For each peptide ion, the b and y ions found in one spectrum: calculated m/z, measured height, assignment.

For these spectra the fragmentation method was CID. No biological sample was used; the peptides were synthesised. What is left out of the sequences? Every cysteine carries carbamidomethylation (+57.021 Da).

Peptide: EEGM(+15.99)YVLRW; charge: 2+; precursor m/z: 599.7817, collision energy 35
994.4662(248) = b8
940.4709(183) = y7
883.4495(17) = y6
838.3651(109) = b7
736.4141(436) = y5
725.2811(59) = b6
626.2126(21) = b5
573.3508(428) = y4
535.2604(14) = y8++
497.7368(263) = b8++
474.2823(999) = y3
470.7391(162) = y7++
463.1493(26) = b4
442.2284(20) = y6++
368.7107(23) = y5++
361.1983(996) = y2
316.1139(8) = b3
259.0925(46) = b2
205.0972(388) = y1

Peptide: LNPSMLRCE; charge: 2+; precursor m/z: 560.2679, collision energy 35
1006.4445(8) = y8
972.4753(8) = b8
892.4016(554) = y7
812.4447(32) = b7
795.3488(28) = y6
708.3168(27) = y5
656.3436(29) = b6
577.2762(64) = y4
543.2595(75) = b5
503.7259(44) = y8++
486.7413(42) = b8++
464.1922(59) = y3
446.7044(999) = y7++
412.2191(7) = b4
398.1780(4) = y6++
325.1870(8) = b3
308.0911(19) = y2
289.1418(1) = y4++
228.1343(128) = b2

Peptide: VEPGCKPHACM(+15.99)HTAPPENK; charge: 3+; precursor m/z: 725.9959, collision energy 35
1592.6766(7) = b14
1505.6624(6) = y13
1283.5330(2) = b11
1271.5507(8) = y11
1136.4976(4) = b10
1040.4829(3) = y9
1015.4375(34) = b18++
976.4669(29) = b9
974.4348(999) = y17++
958.4160(175) = b17++
905.4298(11) = b8
897.3976(17) = y15++
893.4476(25) = y8
845.3683(96) = b15++
817.3823(22) = y14++
796.8420(64) = b14++
768.3709(6) = b7
761.3234(26) = b13++
756.3887(42) = y7
753.3348(54) = y13++
710.7996(28) = b12++
704.8085(313) = y12++
655.3409(56) = y6
642.2701(16) = b11++
636.2790(26) = y11++
600.7604(50) = y10++
584.3038(159) = y5
543.2231(19) = b5
520.7451(16) = y9++
487.2511(24) = y4
453.2185(2) = b8++
447.2274(9) = y8++
390.1983(3) = y3
336.1627(5) = b6++
326.1711(2) = b3
261.1557(86) = y2
244.1292(6) = y4++
229.1183(67) = b2

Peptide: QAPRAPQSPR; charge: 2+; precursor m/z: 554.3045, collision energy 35
979.5432(15) = y9
933.4901(118) = b9
908.5061(39) = y8
836.4373(442) = b8
811.4533(24) = y7
749.4053(218) = b7
655.3522(799) = y6
621.3467(59) = b6
584.3151(999) = y5
524.2939(402) = b5
490.2752(397) = y9++
487.2623(99) = y4
467.2487(91) = b9++
454.7567(524) = y8++
453.2568(206) = b4
406.2303(63) = y7++
375.2063(17) = b7++
359.2037(162) = y3
311.1770(8) = b6++
297.1557(22) = b3
292.6612(10) = y5++
272.1717(223) = y2
200.1030(89) = b2
175.1190(102) = y1

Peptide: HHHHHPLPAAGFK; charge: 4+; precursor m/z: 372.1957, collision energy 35
800.4665(1) = y8
783.3546(1) = b6
686.3018(2) = b5
674.8547(1) = y12++
606.3253(2) = y11++
596.7972(7) = b11++
590.3297(211) = y6
568.2864(10) = b10++
549.2429(5) = b4
532.7679(77) = b9++
497.2494(3) = b8++
493.2769(47) = y5
469.2664(11) = y9++
448.7230(678) = b7++
447.2234(6) = b12+++
422.2398(78) = y4
412.1840(5) = b3
404.5526(9) = y11+++
400.7369(31) = y8++
398.2006(5) = b11+++
392.1809(21) = b6++
379.1934(3) = b10+++
358.8663(12) = y10+++
355.5144(169) = b9+++
352.2105(18) = y7++
351.2027(63) = y3
343.6545(76) = b5++
331.8353(78) = b8+++
313.1800(5) = y9+++
299.4844(279) = b7+++
295.6685(999) = y6++
294.1812(18) = y2
275.1251(13) = b2
261.7897(3) = b6+++
229.4388(5) = b5+++
211.6235(16) = y4++
206.5956(3) = b3++
183.7525(1) = b4+++
176.1050(2) = y3++
147.1128(8) = y1
138.0662(3) = b2++

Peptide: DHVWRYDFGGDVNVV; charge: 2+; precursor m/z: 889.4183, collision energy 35
1561.6819(7) = b13
1525.7434(16) = y13
1447.6389(59) = b12
1426.6750(31) = y12
1348.5706(44) = b11
1240.5957(15) = y11
1233.5436(15) = b10
1176.5221(17) = b9
1119.5006(73) = b8
1084.4945(12) = y10
972.4323(83) = b7
921.4312(9) = y9
857.4053(59) = b6
831.9048(77) = y14++
830.8788(999) = b14++
806.4043(46) = y8
781.3445(471) = b13++
763.3754(7) = y13++
724.3231(81) = b12++
694.3420(19) = b5
674.7889(97) = b11++
659.3359(16) = y7
617.2755(1) = b10++
602.3144(4) = y6
560.2540(4) = b8++
545.2930(4) = y5
538.2408(13) = b4
486.7198(2) = b7++
430.2660(4) = y4
352.1616(27) = b3
331.1976(9) = y3
253.0931(9) = b2

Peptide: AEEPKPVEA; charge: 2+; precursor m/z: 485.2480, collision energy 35
898.4517(2) = y8
880.4411(240) = b8
769.4091(422) = y7
751.3985(352) = b7
652.3301(10) = b6
640.3665(794) = y6
555.2773(22) = b5
543.3137(19) = y5
449.7295(42) = y8++
440.7242(999) = b8++
427.1823(47) = b4
415.2187(46) = y4
385.2082(141) = y7++
376.2029(130) = b7++
330.1296(384) = b3
320.6869(3) = y6++
318.1660(5) = y3
278.1423(2) = b5++
272.1605(1) = y5++
219.0975(67) = y2
201.0870(580) = b2

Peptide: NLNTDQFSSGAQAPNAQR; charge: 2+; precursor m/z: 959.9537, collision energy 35
1744.7886(29) = b17
1691.7732(8) = y16
1616.7300(19) = b16
1577.7302(42) = y15
1545.6929(14) = b15
1476.6826(49) = y14
1431.6499(5) = b14
1361.6556(80) = y13
1334.5972(327) = b13
1263.5601(190) = b12
1233.5970(166) = y12
1135.5015(73) = b11
1086.5287(340) = y11
1064.4644(18) = b10
1007.4429(29) = b9
999.4966(217) = y10
920.4108(62) = b8
912.4646(222) = y9
855.4431(90) = y8
833.3788(90) = b7
789.3688(25) = y15++
784.4060(246) = y7
738.8449(4) = y14++
686.3104(37) = b6
681.3315(6) = y13++
656.3475(601) = y6
617.3022(2) = y12++
585.3104(999) = y5
558.2518(35) = b5
500.2520(1) = y10++
488.2576(18) = y4
443.2249(16) = b4
374.2146(29) = y3
342.1772(9) = b3
303.1775(18) = y2

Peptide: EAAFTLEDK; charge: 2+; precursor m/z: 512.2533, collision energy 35
894.4567(2) = y8
877.3938(3) = b8
823.4196(78) = y7
762.3668(10) = b7
752.3825(141) = y6
633.3243(9) = b6
605.3141(999) = y5
520.2402(1) = b5
504.2664(298) = y4
447.7320(2) = y8++
419.1925(17) = b4
412.2134(94) = y7++
391.1823(187) = y3
376.6949(31) = y6++
303.1607(1) = y5++
272.1241(10) = b3
262.1397(101) = y2
201.0870(20) = b2
147.1128(4) = y1

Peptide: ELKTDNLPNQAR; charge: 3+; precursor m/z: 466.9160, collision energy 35
911.4833(1) = b8
814.4305(66) = b7
701.3464(44) = b6
698.3944(3) = y6
635.3491(7) = y11++
587.3035(33) = b5
585.3104(999) = y5
578.8071(13) = y10++
577.2960(12) = b10++
513.2667(7) = b9++
488.2576(65) = y4
472.2766(1) = b4
456.2453(22) = b8++
407.7189(176) = b7++
406.7223(7) = y7++
374.2146(27) = y3
371.2289(4) = b3
351.1768(10) = b6++
349.7008(43) = y6++
294.1554(19) = b5++
293.1588(896) = y5++
246.1561(17) = y2
243.1339(5) = b2
236.6419(1) = b4++
186.1181(6) = b3++
175.1190(11) = y1

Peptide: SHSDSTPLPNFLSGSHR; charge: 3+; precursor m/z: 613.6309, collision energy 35
1383.6539(7) = b13
1224.6484(13) = y11
1183.5378(70) = b11
1036.4694(44) = b10
1014.5115(264) = y9
922.4265(17) = b9
917.4588(50) = y8
876.4266(5) = y16++
832.8868(37) = b16++
825.3737(637) = b8
807.8972(999) = y15++
803.4158(201) = y7
764.3812(472) = y14++
764.3574(472) = b15++
720.8413(44) = b14++
712.2897(47) = b7
706.8677(158) = y13++
692.3306(75) = b13++
663.3517(50) = y12++
656.3475(263) = y6
648.8146(208) = b12++
592.2725(367) = b11++
564.3015(59) = y10++
543.2634(616) = y5
518.7383(47) = b10++
514.1892(23) = b5
507.7594(940) = y9++
461.7169(35) = b9++
456.2314(246) = y4
427.1572(128) = b4
399.2099(100) = y3
356.6485(54) = b7++
328.6774(61) = y6++
312.1779(89) = y2
312.1302(89) = b3
308.1221(8) = b6++
272.1353(47) = y5++
228.6193(11) = y4++
225.0982(247) = b2
200.1086(12) = y3++
175.1190(8) = y1

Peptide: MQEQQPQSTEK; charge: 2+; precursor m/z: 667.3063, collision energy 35
1202.5648(15) = y10
1187.4998(47) = b10
1074.5062(526) = y9
1058.4572(28) = b9
957.4095(38) = b8
945.4636(190) = y8
870.3774(72) = b7
817.4050(234) = y7
742.3188(10) = b6
689.3464(999) = y6
645.2661(377) = b5
601.7860(87) = y10++
592.2937(62) = y5
537.7567(23) = y9++
517.2075(112) = b4
473.2354(3) = y8++
464.2351(137) = y4
409.2061(1) = y7++
389.1489(123) = b3
377.2031(65) = y3
276.1554(14) = y2
260.1064(146) = b2